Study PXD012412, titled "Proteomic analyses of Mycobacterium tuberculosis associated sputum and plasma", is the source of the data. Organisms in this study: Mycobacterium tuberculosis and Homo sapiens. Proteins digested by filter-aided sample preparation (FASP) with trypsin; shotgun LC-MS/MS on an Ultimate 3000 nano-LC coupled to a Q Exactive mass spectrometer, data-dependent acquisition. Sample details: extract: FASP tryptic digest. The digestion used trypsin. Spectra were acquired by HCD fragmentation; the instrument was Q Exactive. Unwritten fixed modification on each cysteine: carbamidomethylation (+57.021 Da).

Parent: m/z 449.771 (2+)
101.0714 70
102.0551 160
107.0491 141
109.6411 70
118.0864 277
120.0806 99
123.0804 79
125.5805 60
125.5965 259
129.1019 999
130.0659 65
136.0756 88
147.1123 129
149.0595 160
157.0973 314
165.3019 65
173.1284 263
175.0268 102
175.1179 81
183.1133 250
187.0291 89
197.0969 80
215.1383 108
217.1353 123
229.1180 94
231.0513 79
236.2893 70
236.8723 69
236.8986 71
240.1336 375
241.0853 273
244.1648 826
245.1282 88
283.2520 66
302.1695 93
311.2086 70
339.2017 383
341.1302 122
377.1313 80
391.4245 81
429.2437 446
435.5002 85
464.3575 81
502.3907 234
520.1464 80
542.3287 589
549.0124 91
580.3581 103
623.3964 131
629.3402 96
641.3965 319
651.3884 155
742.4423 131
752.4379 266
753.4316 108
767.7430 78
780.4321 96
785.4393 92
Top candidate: (+43.01)-VPVSKTPK
Confidence in the match: uncertain
Fragment ions:
101.0714 70 = ?
102.0551 160 = ?
107.0491 141 = ?
109.6411 70 = ?
118.0864 277 = ?
120.0806 99 = ?
123.0804 79 = ?
125.5805 60 = ?
125.5965 259 = ?
129.1019 999 = y1-H2O
130.0659 65 = ?
136.0756 88 = ?
147.1123 129 = y1
149.0595 160 = ?
157.0973 314 = ?
165.3019 65 = ?
173.1284 263 = ?
175.0268 102 = ?
175.1179 81 = ?
183.1133 250 = ?
187.0291 89 = ?
197.0969 80 = ?
215.1383 108 = ?
217.1353 123 = ?
229.1180 94 = ?
231.0513 79 = ?
236.2893 70 = ?
236.8723 69 = ?
236.8986 71 = ?
240.1336 375 = b2
241.0853 273 = ?
244.1648 826 = y2
245.1282 88 = ?
283.2520 66 = ?
302.1695 93 = ?
311.2086 70 = a3
339.2017 383 = b3
341.1302 122 = ?
377.1313 80 = ?
391.4245 81 = ?
429.2437 446 = ?
435.5002 85 = ?
464.3575 81 = ?
502.3907 234 = ?
520.1464 80 = ?
542.3287 589 = y5-H2O
549.0124 91 = ?
580.3581 103 = ?
623.3964 131 = ?
629.3402 96 = ?
641.3965 319 = y6-H2O
651.3884 155 = ?
742.4423 131 = ?
752.4379 266 = ?
753.4316 108 = ?
767.7430 78 = ?
780.4321 96 = ?
785.4393 92 = ?